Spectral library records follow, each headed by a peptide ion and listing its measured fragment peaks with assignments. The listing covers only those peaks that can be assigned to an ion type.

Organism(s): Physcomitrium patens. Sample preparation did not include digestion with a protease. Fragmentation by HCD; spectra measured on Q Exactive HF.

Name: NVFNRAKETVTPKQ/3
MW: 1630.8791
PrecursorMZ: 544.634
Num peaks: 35
147.076 28 y(1)
173.128 11 int(TV-CO)
186.124 73 a(2)
201.123 5 int(TV)
214.119 24 b(2)
226.155 46 int(PK)
275.171 6 y(2)
327.203 6 int(TPK)
361.188 3 b(3)
372.224 28 y(3)
473.272 14 y(4)
473.596 4 y(12)^3
480.256 6 b(8)^2
506.620 6 y(13)^3
530.781 3 b(9)^2
538.631 5 parent-H2O^3
538.959 16 parent-NH3^3
572.340 4 y(5)
630.840 5 b(11)^2
636.357 11 y(11)^2
673.388 8 y(6)
679.368 3 b(12)^2
700.886 6 y(12)-H2O^2
701.379 11 y(12)-NH3^2
702.369 4 b(6)
709.891 100 y(12)^2
734.903 3 b(13)-NH3^2
743.411 14 b(13)^2
759.427 4 y(13)^2
802.430 9 y(7)
830.458 4 b(7)
1159.617 6 b(10)
1242.659 4 b(11)-H2O
1243.658 5 b(11)-H2O M+1
1260.667 12 b(11)
Confidence: near certain